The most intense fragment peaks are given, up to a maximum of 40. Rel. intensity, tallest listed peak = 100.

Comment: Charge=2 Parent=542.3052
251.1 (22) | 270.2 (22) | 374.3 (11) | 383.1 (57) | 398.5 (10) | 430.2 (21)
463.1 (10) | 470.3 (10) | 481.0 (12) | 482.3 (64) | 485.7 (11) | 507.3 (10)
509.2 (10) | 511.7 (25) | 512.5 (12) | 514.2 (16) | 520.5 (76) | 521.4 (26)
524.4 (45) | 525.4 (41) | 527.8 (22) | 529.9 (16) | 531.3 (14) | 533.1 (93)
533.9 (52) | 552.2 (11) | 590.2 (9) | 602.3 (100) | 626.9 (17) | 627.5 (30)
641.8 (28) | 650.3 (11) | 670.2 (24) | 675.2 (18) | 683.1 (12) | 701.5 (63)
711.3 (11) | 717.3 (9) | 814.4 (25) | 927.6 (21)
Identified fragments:
  430.2 y4
  602.3 y6
  701.5 y7
  814.4 y8
  927.6 y9
  270.2 b2
  383.1 b3
  482.3 b4
  711.3 b7
  533.1 precursor-H2O++
Peptide candidates:
1. [Carbamyl]-LLLVGDGPEK, highly likely, 85%
2. something unlisted, less likely, 15%
Chemical formula: C48H82N12O16
Share of listed intensity explained: 43%
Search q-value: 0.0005
Taxon: Bacillus subtilis
Observed mass: 1082.596 Da

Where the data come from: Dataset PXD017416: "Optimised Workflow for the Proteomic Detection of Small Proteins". Derived from Bacillus subtilis subsp. subtilis str. 168. Sample conditions: strain: 168 trp+; material: cells; extract: Lys-C digest; method: LTQ Orbitrap Elite, CID. These are CID spectra. Fragment m/z values are accurate only to about 0.5.